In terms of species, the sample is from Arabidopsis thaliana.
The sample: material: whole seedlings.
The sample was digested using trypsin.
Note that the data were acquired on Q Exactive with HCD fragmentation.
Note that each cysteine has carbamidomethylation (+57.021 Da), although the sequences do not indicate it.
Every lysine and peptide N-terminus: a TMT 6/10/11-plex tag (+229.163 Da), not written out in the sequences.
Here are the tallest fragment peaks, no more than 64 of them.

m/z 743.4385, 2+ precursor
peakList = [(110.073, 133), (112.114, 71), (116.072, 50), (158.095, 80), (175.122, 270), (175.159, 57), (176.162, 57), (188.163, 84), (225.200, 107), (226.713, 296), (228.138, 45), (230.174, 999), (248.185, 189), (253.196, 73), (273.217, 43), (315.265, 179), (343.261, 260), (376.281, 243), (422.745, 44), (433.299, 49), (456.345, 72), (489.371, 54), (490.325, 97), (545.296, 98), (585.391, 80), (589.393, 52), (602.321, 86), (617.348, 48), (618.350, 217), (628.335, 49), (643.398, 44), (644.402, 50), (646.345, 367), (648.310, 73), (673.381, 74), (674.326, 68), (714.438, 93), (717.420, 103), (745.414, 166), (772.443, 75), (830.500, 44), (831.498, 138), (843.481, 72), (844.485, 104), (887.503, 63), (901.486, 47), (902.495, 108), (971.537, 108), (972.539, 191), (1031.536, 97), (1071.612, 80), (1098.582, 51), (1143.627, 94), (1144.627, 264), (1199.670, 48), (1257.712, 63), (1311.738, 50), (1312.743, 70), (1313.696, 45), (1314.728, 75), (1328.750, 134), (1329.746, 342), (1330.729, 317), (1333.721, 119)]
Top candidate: IIEEEQVQLR
Est. probability: 0.99
Calculated mass: 1484.8401 Da
Precursor error: +15.0 ppm
Intensity explained: 32%
Cleavages seen: 7 of 9
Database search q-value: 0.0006
Neutral mass: 1484.862 Da
Residues the ladder does not order: V7-L9
Interpreted peaks:
- 158.095: y1-NH3
- 175.122: y1
- 230.174: intact tag
- 315.265: a1
- 343.261: b1
- 456.345: b2
- 585.391: b3
- 643.398: y5
- 714.438: b4
- 772.443: y6
- 843.481: b5
- 901.486: y7
- 971.537: b6
- 1143.627: y9
- 1311.738: b9
- 1312.743: b9 isotope